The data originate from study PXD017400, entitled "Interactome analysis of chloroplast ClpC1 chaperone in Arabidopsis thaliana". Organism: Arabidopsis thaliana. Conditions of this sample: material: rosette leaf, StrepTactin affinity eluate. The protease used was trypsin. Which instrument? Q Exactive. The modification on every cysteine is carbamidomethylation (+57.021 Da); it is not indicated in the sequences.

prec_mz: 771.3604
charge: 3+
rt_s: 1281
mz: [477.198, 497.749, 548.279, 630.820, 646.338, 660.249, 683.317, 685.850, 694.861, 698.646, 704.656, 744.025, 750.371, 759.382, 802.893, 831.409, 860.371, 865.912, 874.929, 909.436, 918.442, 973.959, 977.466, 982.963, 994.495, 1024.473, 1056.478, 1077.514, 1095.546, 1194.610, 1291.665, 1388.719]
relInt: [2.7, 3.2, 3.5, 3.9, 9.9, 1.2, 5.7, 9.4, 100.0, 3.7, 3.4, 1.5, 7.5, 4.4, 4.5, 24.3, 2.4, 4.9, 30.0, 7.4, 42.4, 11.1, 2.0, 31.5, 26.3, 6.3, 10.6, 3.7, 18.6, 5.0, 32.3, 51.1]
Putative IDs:
  SLM(+15.99)ESSGSEPPVTPSRYESQK [99%]
Mass error: -1.9 ppm; Protein match: Protein LIGHT-DEPENDENT SHORT HYPOCOTYLS 10 (LSH10, Q9S7R3); Location: 10-30; Protein's organism: Arabidopsis thaliana
Peak identities: 994.50: y8, 497.75: y8 2+, 1095.55: y9, 548.28: y9 2+, 1194.61: y10, 1291.67: y11, 646.34: y11 2+, 1388.72: y12, 694.86: y12 2+, 759.38: y13 2+, 802.89: y14 2+, 831.41: y15 2+, 874.93: y16 2+, 918.44: y17 2+, 982.96: y18 2+, 1056.48: y19 2+, 704.66: y19 3+, 477.20: b4, 977.47: y8-NH3, 685.85: y12-H2O 2+, 750.37: y13-H2O 2+, 865.91: y16-H2O 2+, 909.44: y17-H2O 2+, 973.96: y18-H2O 2+